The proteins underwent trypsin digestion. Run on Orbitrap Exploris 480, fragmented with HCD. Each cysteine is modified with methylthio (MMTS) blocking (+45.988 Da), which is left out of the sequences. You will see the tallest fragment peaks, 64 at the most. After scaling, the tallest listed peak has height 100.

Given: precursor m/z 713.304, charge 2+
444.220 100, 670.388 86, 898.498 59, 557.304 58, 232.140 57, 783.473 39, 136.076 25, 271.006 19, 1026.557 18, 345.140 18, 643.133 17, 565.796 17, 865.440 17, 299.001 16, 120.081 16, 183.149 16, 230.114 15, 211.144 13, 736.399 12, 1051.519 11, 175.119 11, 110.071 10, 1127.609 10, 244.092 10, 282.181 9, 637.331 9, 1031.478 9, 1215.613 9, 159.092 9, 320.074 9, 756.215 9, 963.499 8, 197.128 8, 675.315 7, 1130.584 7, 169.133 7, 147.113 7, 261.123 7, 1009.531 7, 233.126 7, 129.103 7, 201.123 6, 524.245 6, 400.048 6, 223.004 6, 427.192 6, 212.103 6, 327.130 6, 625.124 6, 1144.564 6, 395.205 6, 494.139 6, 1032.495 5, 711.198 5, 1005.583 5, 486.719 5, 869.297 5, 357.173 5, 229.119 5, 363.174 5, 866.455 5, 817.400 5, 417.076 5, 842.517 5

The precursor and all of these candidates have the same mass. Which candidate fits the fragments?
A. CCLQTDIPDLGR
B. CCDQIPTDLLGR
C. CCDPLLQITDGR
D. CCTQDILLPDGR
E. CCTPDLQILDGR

The peptide is CCTQDILLPDGR (D). Tally of matched b and y ions: 8 for A, 4 for B, 4 for C, 14 for D and 6 for E.

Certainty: 0.99
Annotated peaks: 175.119 -> y1+, 232.140 -> y2+, 444.220 -> y4+, 557.304 -> y5+, 670.388 -> y6+, 783.473 -> y7+, 898.498 -> y8+, 1026.557 -> y9+, 1127.609 -> y10+, 299.001 -> b2+, 400.048 -> b3+, 643.133 -> b5+, 756.215 -> b6+, 869.297 -> b7+, 427.192 -> y4-NH3+, 1009.531 -> y9-NH3+, 625.124 -> b5-H2O+, 271.006 -> a2+, 183.149 -> int(LP-CO), 201.123 -> int(DI-CO), 211.144 -> int(LP), 212.103 -> int(TQ-H2O), 229.119 -> int(DI), 230.114 -> int(TQ), 244.092 -> int(QD), 327.130 -> int(TQD-H2O), 345.140 -> int(TQD), 494.139 -> int(CTQD)
Further peaks fit a co-eluting peptide: DDGSWEVIEGYR (2+, m/z 713.32): 395.205 -> y3+, 524.245 -> y4+, 637.331 -> y5+, 736.399 -> y6+, 865.440 -> y7+, 1051.519 -> y8+